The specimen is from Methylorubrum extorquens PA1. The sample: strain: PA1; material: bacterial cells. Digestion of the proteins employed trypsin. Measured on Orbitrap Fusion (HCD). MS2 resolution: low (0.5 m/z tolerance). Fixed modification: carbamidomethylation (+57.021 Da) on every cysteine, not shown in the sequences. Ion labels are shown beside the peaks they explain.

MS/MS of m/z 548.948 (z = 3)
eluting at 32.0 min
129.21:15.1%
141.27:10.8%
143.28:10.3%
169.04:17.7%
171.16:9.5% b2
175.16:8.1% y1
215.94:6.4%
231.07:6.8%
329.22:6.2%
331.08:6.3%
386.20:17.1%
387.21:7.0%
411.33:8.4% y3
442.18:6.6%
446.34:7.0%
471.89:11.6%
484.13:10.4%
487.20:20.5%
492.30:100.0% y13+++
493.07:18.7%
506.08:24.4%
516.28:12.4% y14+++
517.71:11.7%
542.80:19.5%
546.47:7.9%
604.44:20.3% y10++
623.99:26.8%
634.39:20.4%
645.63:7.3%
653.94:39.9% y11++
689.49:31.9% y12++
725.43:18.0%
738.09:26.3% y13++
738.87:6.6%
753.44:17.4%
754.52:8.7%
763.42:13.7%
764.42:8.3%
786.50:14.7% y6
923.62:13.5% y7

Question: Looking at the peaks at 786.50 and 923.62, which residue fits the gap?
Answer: Difference 137.12, in line with histidine (H) (residue mass 137.06).

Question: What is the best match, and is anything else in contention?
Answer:
1. VAPAVANVHMEDVHR [confident, 99%]

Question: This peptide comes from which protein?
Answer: Dihydroxy-acid dehydratase (ilvD, A0AAX3WB59), residues 314 to 328.

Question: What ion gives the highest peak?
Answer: The peak at m/z 492.30 is the ion y13+++, which here means the last 13 residues (PAVANVHMEDVHR), charge 3+.

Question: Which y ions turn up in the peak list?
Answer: y1, y3, y6, y7, y10, y11, y12, y13 and y14.